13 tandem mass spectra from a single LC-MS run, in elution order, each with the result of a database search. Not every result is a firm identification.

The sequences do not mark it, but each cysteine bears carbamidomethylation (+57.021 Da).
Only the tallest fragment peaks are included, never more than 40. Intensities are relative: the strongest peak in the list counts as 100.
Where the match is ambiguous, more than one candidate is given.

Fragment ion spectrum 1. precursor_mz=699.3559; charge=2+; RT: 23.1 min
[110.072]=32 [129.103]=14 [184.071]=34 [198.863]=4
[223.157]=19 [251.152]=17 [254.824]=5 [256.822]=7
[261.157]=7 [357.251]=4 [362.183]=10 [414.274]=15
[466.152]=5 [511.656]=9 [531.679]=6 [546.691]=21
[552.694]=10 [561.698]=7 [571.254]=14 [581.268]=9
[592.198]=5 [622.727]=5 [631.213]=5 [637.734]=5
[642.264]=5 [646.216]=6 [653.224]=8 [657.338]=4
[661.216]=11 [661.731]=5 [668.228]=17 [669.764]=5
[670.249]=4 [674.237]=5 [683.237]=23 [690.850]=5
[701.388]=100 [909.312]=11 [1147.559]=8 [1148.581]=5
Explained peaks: 261.157 = y2; 1147.559 = y10; 251.152 = b2; 129.103 = y1-H2O; 362.183 = b3-H2O; 223.157 = a2; 690.850 = parent-NH3++; 110.072 = imm. H
Match: HLESALNEKDNK - 60% / anything else - 40%

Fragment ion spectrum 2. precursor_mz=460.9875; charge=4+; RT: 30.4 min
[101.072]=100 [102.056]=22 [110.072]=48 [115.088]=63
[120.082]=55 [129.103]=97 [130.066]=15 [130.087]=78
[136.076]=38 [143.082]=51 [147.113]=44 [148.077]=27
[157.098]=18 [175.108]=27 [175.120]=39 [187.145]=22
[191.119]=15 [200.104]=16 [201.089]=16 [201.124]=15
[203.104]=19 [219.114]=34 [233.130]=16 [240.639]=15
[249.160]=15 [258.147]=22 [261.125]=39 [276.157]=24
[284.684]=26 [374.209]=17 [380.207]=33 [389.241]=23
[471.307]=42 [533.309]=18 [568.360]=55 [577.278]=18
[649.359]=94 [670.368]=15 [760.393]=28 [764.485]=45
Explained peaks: 175.120 = y1; 471.307 = y4; 568.360 = y5; 284.684 = y5++; 764.485 = y7; 203.104 = b2; 175.108 = a2; 102.056 = imm. E
Match: TTLDENDCKPVPPAKR - 90%
Bond coverage: 5 of 15

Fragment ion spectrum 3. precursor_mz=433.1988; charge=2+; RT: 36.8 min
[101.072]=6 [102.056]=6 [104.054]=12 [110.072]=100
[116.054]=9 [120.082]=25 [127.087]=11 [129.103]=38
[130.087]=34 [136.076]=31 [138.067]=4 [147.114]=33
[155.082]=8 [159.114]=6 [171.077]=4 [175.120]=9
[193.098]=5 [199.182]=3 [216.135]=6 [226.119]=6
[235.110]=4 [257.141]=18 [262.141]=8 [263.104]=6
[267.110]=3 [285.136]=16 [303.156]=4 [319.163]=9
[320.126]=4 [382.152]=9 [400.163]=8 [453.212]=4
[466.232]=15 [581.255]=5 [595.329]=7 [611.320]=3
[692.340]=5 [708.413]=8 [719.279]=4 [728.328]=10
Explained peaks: 147.114 = y1; 262.141 = y2; 319.163 = y3; 466.232 = y4; 581.255 = y5; 728.328 = y6; 285.136 = b2; 400.163 = b3; 719.279 = b6; 129.103 = y1-H2O; 130.087 = y1-NH3; 382.152 = b3-H2O; 257.141 = a2; 235.110 = internal-FD-CO; 263.104 = internal-FD; 320.126 = internal-DFG; 110.072 = imm. H; 120.082 = imm. F
Match: HFDFGDK - 99%
Bond coverage: 6 of 6

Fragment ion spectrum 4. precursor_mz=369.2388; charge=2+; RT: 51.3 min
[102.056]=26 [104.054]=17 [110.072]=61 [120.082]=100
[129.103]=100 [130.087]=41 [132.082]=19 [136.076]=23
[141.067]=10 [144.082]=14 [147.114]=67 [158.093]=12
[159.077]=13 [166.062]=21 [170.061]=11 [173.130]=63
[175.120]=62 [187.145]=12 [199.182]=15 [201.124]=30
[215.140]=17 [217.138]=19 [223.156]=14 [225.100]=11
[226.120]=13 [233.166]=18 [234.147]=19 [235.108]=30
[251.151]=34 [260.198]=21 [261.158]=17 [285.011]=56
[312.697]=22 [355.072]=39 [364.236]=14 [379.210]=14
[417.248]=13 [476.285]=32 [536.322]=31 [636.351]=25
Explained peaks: 147.114 = y1; 312.697 = y6++; 251.151 = b2; 364.236 = b3; 129.103 = y1-H2O; 130.087 = y1-NH3; 201.124 = y2-NH3; 223.156 = a2; 110.072 = imm. H
Match: IHLGVAK - 90%
Bond coverage: 4 of 6

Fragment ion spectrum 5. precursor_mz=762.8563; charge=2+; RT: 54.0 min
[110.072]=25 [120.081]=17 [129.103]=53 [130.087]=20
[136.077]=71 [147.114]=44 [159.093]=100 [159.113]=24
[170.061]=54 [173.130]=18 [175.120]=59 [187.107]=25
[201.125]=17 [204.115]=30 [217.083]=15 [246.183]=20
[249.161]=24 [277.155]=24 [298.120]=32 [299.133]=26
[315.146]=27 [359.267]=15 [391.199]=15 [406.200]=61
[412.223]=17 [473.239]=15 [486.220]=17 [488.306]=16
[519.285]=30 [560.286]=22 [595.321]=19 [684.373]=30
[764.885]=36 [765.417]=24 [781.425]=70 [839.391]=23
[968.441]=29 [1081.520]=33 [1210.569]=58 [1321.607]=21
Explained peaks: 175.120 = y1; 595.321 = y4; 839.391 = y6; 968.441 = y7; 1081.520 = y8; 1210.569 = y9; 315.146 = b2; 1321.607 = y10-NH3; 298.120 = b2-NH3; 136.077 = imm. Y; 159.093 = imm. W
Match: WQELEEDYKER - 99%
Bond coverage: 6 of 10

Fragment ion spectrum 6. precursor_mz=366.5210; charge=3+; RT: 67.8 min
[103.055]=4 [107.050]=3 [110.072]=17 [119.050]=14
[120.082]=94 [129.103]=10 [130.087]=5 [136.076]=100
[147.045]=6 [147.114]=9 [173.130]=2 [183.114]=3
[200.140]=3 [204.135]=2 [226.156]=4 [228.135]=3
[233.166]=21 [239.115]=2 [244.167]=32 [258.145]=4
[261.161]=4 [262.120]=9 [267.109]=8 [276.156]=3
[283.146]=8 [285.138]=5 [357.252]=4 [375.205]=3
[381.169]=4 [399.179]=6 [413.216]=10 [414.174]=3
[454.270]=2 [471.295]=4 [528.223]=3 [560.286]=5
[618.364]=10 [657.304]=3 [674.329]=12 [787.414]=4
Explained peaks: 147.114 = y1; 276.156 = y2; 413.216 = y3; 560.286 = y4; 674.329 = y5; 787.414 = y6; 129.103 = y1-H2O; 130.087 = y1-NH3; 258.145 = y2-H2O; 657.304 = y5-NH3; 283.146 = a2; 200.140 = internal-LN-CO; 228.135 = internal-LN; 233.166 = internal-FL-CO; 239.115 = internal-HE-CO; 261.161 = internal-FL; 262.120 = internal-NF; 267.109 = internal-HE; 285.138 = internal-FH; 375.205 = internal-FLN; 399.179 = internal-NFH; 528.223 = internal-NFHE; 110.072 = imm. H; 120.082 = imm. F; 136.076 = imm. Y
Match: YFLNFHEK - 99%
Bond coverage: 6 of 7

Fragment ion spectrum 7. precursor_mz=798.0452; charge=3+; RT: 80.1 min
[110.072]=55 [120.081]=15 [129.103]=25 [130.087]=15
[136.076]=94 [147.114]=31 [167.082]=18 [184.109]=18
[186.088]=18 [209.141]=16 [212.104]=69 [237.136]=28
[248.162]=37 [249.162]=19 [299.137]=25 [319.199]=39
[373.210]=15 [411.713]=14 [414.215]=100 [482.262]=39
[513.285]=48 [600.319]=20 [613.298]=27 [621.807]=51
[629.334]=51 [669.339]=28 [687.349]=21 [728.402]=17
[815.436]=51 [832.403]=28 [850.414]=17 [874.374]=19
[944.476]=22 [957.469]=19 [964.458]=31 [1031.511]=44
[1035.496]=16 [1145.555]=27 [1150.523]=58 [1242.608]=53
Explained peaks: 147.114 = y1; 248.162 = y2; 319.199 = y3; 482.262 = y4; 629.334 = y5; 728.402 = y6; 815.436 = y7; 944.476 = y8; 1031.511 = y9; 1145.555 = y10; 1242.608 = y11; 621.807 = y11++; 414.215 = b3; 513.285 = b4; 600.319 = b5; 687.349 = b6; 850.414 = b7; 964.458 = b8; 1035.496 = b9; 1150.523 = b10; 129.103 = y1-H2O; 130.087 = y1-NH3; 613.298 = y11-NH3++; 669.339 = b6-H2O; 832.403 = b7-H2O; 249.162 = a2; 184.109 = internal-PN-CO; 186.088 = internal-NA; 209.141 = internal-HV-CO; 212.104 = internal-PN; 237.136 = internal-HV; 299.137 = internal-PNS; 110.072 = imm. H; 120.081 = imm. F; 136.076 = imm. Y
Match: YIHVSSYNADPNSESVFYATK - 99%
Bond coverage: 18 of 20

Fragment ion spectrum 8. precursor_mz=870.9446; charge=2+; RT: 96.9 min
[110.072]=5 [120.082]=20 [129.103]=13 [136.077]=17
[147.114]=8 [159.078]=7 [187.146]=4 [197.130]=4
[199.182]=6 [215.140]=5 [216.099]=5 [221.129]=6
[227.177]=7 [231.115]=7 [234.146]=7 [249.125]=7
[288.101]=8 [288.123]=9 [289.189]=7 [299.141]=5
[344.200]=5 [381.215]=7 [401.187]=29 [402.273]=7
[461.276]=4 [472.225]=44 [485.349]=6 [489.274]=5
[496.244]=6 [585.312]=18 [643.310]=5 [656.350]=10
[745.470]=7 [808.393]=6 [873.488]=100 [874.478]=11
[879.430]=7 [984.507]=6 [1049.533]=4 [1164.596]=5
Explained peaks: 147.114 = y1; 461.276 = y4; 1164.596 = y10; 249.125 = b2; 129.103 = y1-H2O; 984.507 = y9-NH3; 231.115 = b2-H2O; 344.200 = b3-H2O; 221.129 = a2; 120.082 = imm. F; 136.077 = imm. Y
Match: FTITNYQPSLDSNLK - 90%
Bond coverage: 4 of 14

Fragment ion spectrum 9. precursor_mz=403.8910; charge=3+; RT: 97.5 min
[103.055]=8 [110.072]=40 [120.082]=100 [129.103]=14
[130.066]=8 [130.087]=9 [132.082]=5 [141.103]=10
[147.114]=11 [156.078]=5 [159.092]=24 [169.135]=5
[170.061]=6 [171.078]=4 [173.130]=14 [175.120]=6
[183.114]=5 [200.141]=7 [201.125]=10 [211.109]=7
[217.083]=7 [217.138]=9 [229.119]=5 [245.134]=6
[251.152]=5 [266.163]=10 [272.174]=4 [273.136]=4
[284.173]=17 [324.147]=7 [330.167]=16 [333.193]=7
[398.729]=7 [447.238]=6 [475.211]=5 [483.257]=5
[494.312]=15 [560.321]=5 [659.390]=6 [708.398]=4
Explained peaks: 147.114 = y1; 333.193 = y2; 447.238 = y3; 560.321 = y4; 659.390 = y5; 398.729 = y6++; 129.103 = y1-H2O; 130.087 = y1-NH3; 483.257 = y7-NH3++; 211.109 = b2-NH3; 200.141 = a2; 110.072 = imm. H; 159.092 = imm. W
Match: NLWHVINWK - 99%
Bond coverage: 6 of 8

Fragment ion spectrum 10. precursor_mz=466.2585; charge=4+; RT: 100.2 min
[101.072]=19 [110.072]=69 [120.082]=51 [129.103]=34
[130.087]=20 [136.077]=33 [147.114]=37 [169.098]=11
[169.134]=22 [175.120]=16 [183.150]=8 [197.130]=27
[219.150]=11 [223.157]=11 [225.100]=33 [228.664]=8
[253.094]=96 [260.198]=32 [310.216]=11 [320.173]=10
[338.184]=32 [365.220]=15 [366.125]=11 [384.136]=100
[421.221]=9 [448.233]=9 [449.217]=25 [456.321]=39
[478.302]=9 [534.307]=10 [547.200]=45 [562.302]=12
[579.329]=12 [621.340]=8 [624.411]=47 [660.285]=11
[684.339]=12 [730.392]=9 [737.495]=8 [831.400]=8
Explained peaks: 147.114 = y1; 260.198 = y2; 456.321 = y4; 228.664 = y4++; 624.411 = y6; 737.495 = y7; 253.094 = b2; 384.136 = b3; 547.200 = b4; 660.285 = b5; 129.103 = y1-H2O; 130.087 = y1-NH3; 366.125 = b3-H2O; 225.100 = a2; 621.340 = parent+++; 169.098 = internal-PA; 169.134 = internal-PV-CO; 197.130 = internal-PV; 310.216 = internal-PVL; 320.173 = internal-LSH-H2O; 338.184 = internal-LSH; 365.220 = internal-PAPV; 478.302 = internal-PAPVL; 101.072 = imm. Q; 110.072 = imm. H; 136.077 = imm. Y
Match: DHMYLQLSHIPAPVLK - 99%
Bond coverage: 9 of 15

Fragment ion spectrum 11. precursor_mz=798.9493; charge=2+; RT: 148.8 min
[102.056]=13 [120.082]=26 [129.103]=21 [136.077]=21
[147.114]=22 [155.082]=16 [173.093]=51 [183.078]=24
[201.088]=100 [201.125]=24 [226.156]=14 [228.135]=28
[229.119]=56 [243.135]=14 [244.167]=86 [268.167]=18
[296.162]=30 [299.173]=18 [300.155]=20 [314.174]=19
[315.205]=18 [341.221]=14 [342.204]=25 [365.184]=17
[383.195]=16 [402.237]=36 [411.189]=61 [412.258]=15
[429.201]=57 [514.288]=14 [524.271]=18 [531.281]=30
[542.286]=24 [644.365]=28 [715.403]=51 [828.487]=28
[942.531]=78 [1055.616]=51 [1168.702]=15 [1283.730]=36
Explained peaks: 147.114 = y1; 244.167 = y2; 315.205 = y3; 402.237 = y4; 531.281 = y5; 644.365 = y6; 715.403 = y7; 828.487 = y8; 942.531 = y9; 1055.616 = y10; 1168.702 = y11; 1283.730 = y12; 201.088 = b2; 314.174 = b3; 429.201 = b4; 542.286 = b5; 129.103 = y1-H2O; 226.156 = y2-H2O; 183.078 = b2-H2O; 296.162 = b3-H2O; 411.189 = b4-H2O; 524.271 = b5-H2O; 102.056 = a1; 173.093 = a2; 514.288 = a5; 201.125 = internal-ID-CO; 228.135 = internal-LN; 229.119 = internal-ID; 243.135 = internal-IE; 299.173 = internal-NLA; 300.155 = internal-AID; 341.221 = internal-LLN; 342.204 = internal-IDL; 412.258 = internal-LNLA
Match: EAIDLLNLAIESAPK - 99%
Bond coverage: 13 of 14

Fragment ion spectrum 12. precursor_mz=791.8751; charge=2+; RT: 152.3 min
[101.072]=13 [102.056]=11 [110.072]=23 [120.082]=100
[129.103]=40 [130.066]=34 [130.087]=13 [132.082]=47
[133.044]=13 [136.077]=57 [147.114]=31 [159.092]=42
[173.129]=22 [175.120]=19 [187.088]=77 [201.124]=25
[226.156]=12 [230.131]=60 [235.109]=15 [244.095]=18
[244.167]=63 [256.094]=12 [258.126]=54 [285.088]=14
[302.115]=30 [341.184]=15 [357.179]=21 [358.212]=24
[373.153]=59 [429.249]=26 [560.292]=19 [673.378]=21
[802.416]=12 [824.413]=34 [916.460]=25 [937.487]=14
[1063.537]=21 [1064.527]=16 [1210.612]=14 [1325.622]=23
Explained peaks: 147.114 = y1; 244.167 = y2; 358.212 = y3; 429.249 = y4; 560.292 = y5; 673.378 = y6; 802.416 = y7; 916.460 = y8; 1063.537 = y9; 1210.612 = y10; 1325.622 = y11; 258.126 = b2; 373.153 = b3; 129.103 = y1-H2O; 130.087 = y1-NH3; 226.156 = y2-H2O; 341.184 = y3-NH3; 230.131 = a2; 244.095 = internal-NE; 302.115 = internal-WD; 357.179 = internal-NEL; 102.056 = imm. E; 120.082 = imm. F; 159.092 = imm. W
Match: AWDFFNELMANPK - 99%
Bond coverage: 11 of 12

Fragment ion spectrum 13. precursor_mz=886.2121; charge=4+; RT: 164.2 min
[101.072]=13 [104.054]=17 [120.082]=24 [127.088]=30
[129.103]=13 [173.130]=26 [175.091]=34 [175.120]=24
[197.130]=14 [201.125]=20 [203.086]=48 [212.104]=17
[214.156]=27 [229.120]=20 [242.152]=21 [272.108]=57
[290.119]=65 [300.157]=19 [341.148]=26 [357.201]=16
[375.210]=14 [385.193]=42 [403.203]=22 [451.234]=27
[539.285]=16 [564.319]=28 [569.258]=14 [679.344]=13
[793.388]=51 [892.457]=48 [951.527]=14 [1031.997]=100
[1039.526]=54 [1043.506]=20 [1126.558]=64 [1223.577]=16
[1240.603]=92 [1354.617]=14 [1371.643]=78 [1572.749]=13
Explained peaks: 539.285 = y5; 1043.506 = y9; 1031.997 = y18++; 242.152 = b2; 129.103 = y1-H2O; 951.527 = b8-NH3; 101.072 = a1; 214.156 = a2; 120.082 = imm. F
Match: QILDKELQVVEAIPNELDQSHVDFLETSGFK - 60% / anything else - 40%

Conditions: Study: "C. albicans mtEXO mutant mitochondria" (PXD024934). Sample from Candida albicans. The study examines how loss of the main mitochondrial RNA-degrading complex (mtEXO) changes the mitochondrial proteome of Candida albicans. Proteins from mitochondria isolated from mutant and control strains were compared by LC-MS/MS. Experimental condition: material: isolated mitochondria; extract: FASP trypsin digest. Protein digestion was performed with trypsin. The fragmentation method was HCD, and the measurements were made on LTQ Orbitrap Elite.